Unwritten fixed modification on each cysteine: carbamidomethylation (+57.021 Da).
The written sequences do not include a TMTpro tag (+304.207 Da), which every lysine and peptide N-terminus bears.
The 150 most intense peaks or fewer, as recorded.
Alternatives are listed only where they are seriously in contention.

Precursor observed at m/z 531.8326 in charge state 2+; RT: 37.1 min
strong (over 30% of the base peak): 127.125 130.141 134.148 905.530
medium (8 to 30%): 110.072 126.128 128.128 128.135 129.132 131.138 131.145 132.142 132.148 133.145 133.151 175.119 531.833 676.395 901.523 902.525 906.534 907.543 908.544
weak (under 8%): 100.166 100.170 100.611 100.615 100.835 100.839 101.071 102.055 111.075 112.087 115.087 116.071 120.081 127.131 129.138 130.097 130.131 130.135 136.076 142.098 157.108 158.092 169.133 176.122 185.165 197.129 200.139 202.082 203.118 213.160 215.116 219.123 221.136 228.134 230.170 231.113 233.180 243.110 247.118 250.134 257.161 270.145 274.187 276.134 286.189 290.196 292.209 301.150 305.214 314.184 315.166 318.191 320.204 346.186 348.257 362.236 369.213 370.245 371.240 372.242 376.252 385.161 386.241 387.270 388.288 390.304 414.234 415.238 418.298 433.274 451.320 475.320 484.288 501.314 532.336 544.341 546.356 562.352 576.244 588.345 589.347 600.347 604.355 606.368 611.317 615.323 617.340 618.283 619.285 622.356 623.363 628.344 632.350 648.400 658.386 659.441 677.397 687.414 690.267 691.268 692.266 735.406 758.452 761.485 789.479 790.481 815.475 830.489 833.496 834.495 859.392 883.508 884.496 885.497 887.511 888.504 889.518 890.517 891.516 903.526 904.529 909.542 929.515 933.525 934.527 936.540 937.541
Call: AVSNLVR (99%)
Formula: C40[13C]7H84N12[15N]2O13
Calculated mass: 1061.6518 Da
Share of listed intensity explained: 66%
Backbone bonds with an ion: 6 of 6
From protein: Vinculin (VCL, P18206)
Residues: 50-56
Measured neutral mass: 1061.651 Da
Marked peaks:
112.087	imm R-NH3
126.128	reporter ion
127.125	reporter ion
127.131	reporter ion
128.128	reporter ion
128.135	reporter ion
129.132	reporter ion
129.138	reporter ion
130.131	reporter ion
130.135	reporter ion
130.141	reporter ion
131.138	reporter ion
131.145	reporter ion
132.142	reporter ion
132.148	reporter ion
133.145	reporter ion
133.151	reporter ion
134.148	reporter ion
157.108	y1-H2O
158.092	y1-NH3
175.119	y1
176.122	y1 13C
257.161	y2-NH3
274.187	y2
301.150	internal-VSN
305.214	whole tag
315.166	internal-SNL
348.257	a1
370.245	y3-NH3
376.252	b1
387.270	y3
414.234	internal-VSNL
415.238	internal-VSNL 13C
475.320	b2
484.288	y4-NH3
501.314	y4
531.833	parent++
532.336	parent++ 13C
544.341	b3-H2O
562.352	b3
588.345	y5
589.347	y5 13C
648.400	a4
658.386	b4-H2O
676.395	b4
677.397	b4 13C
687.414	y6
761.485	a5
789.479	b5
790.481	b5 13C

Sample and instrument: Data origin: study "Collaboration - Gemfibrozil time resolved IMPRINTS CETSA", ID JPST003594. Derived from Homo sapiens. Conditions of this sample: strain: PC3; fraction: 12. The proteins underwent trypsin digestion. Fragment spectra were generated by HCD and measured on Q Exactive.